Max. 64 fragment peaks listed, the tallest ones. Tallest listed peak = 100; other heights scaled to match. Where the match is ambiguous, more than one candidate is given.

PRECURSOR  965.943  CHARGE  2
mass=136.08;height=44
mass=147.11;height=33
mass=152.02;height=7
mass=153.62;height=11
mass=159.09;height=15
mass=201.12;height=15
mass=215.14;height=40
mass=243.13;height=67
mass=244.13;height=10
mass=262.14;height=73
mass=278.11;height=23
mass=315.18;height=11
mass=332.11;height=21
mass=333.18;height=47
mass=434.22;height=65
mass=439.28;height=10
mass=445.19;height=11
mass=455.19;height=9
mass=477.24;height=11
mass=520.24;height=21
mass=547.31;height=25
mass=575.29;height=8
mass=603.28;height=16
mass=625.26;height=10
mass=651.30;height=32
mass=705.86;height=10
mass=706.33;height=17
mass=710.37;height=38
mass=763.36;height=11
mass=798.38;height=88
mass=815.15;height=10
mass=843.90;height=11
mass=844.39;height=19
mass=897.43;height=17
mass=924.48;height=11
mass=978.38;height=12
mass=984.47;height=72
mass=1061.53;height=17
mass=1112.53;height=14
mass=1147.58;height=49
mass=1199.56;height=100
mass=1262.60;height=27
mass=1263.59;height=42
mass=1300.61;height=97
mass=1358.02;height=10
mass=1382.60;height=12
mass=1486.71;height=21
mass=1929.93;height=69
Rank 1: ISDEWTSQSVFSSTSNR (0.99)
Formula: C81H123N23O32
Calculated mass: 1929.8704 Da
Intensity explained: 35%
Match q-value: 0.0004
Protein: Iron complex outermembrane recepter protein (SAMN05444388_11291, A0A1M5TY00)
Organism: Flavobacterium johnsoniae
Observed mass: 1929.871 Da
Stretches of unproven order: I1-S2, D3-E4, T14-R17
Peak annotations:
ion	m/z
y11	1199.56
y12	1300.61
y7	798.38
y9	984.47
y6	651.30
internal SDE	332.11
y8	897.43
b2	201.12
imm(W)	159.09
y10	1112.53
b4	445.19
y4	477.24

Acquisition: Material from Flavobacterium johnsoniae was analysed. Peptides were generated by digestion with trypsin. The instrument used was Q Exactive Plus. Where isotope peaks gave a fragment's charge, it was converted to its singly charged m/z.